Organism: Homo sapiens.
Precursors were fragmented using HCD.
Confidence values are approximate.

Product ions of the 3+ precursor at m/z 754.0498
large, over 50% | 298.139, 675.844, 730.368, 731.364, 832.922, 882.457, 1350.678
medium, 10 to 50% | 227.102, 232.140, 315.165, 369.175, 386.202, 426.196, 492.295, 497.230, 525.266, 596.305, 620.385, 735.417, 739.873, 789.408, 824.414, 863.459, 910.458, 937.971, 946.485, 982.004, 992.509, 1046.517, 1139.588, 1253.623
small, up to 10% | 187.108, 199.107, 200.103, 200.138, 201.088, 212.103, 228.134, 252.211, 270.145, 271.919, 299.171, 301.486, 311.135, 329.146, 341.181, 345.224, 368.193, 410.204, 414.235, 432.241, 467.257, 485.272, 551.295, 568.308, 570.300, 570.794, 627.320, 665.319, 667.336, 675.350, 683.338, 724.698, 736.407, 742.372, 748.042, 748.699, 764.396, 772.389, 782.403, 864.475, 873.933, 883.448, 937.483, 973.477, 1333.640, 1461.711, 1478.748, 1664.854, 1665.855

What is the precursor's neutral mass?
It comes to 2259.128 Da, via (m/z − 1.00728) × 3.

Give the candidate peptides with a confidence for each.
{"APEAQVSVQPNFQ[Deamidated]QDKFLGR": 0.98}

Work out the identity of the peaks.
232.140 → y2
345.224 → y3
492.295 → y4
620.385 → y5
735.417 → y6
863.459 → y7
432.241 → y7++
992.509 → y8
1139.588 → y9
570.300 → y9++
1253.623 → y10
627.320 → y10++
1350.678 → y11
675.844 → y11++
1478.748 → y12
739.873 → y12++
789.408 → y13++
1664.854 → y14
832.922 → y14++
882.457 → y15++
946.485 → y16++
982.004 → y17++
1046.517 → y18++
730.368 → y19+++
298.139 → b3
369.175 → b4
497.230 → b5
596.305 → b6
683.338 → b7
782.403 → b8
910.458 → b9
1333.640 → y11-NH3
667.336 → y11-NH3++
1461.711 → y12-NH3
731.364 → y12-NH3++
824.414 → y14-NH3++
873.933 → y15-NH3++
937.483 → y16-H2O++
937.971 → y16-NH3++
973.477 → y17-NH3++
665.319 → b7-H2O
764.396 → b8-H2O
270.145 → a3
341.181 → a4
568.308 → a6
748.042 → parent-H2O+++
187.108 → int(VS)
199.107 → int(PE-CO)
200.103 → int(AQ)
200.138 → int(QV-CO)
201.088 → int(EA)
212.103 → int(PN)
227.102 → int(PE)
228.134 → int(QV)
299.171 → int(AQV)
311.135 → int(EAQ-H2O)
315.165 → int(QVS)
329.146 → int(EAQ)
386.202 → int(AQVS)
414.235 → int(QVSV)
426.196 → int(PEAQ)
525.266 → int(PEAQV)
1665.855 → y14 M+1